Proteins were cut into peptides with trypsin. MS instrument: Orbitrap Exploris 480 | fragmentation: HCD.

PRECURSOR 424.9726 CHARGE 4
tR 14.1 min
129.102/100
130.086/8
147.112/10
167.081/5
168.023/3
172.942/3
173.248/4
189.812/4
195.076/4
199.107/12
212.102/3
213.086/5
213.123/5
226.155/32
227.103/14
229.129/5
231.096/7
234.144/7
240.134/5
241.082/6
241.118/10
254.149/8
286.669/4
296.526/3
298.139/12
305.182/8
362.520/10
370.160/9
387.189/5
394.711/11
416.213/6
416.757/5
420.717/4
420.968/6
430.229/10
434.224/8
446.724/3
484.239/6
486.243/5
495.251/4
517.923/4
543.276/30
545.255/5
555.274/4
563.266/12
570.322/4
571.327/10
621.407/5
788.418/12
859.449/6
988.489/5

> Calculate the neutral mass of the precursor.
The neutral mass is 1695.861 Da, from (m/z − 1.00728) × 4.

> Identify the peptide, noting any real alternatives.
{"KEEPKPEAPKEEASK": "very high, 99%"}

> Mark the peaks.
* 129.102 = y1-H2O
* 130.086 = y1-NH3
* 147.112 = y1
* 199.107 = int(EP-CO)
* 226.155 = int(PK)
* 227.103 = int(EP)
* 234.144 = y2
* 240.134 = b2-H2O
* 241.118 = b2-NH3
* 298.139 = int(PEA)
* 305.182 = y3
* 362.520 = y10(3+)
* 370.160 = b3-NH3
* 387.189 = b3
* 394.711 = y7(2+)
* 416.213 = y4-H2O
* 420.717 = precursor-NH3(4+)
* 420.968 = precursor-NH3(4+)+i
* 430.229 = y8(2+)
* 434.224 = y4
* 446.724 = b8-NH3(2+)
* 484.239 = b4
* 495.251 = b9-NH3(2+)
* 543.276 = y10(2+)
* 545.255 = y5-H2O
* 555.274 = int(PKEEA)
* 563.266 = y5
* 788.418 = y7
* 859.449 = y8
* 988.489 = y9

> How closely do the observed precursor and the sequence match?
The calculated m/z is 424.9743, so the error is -3.9 ppm.

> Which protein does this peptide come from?
Uncharacterized protein (AXG93_1193s1030, A0A176WKX2), residues 302 to 316.

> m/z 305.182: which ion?
The ion y3 accounts for m/z 305.182: the last 3 residues (ASK), charge 1+.

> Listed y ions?
y1, y2, y3, y4, y5, y7, y8, y9 and y10.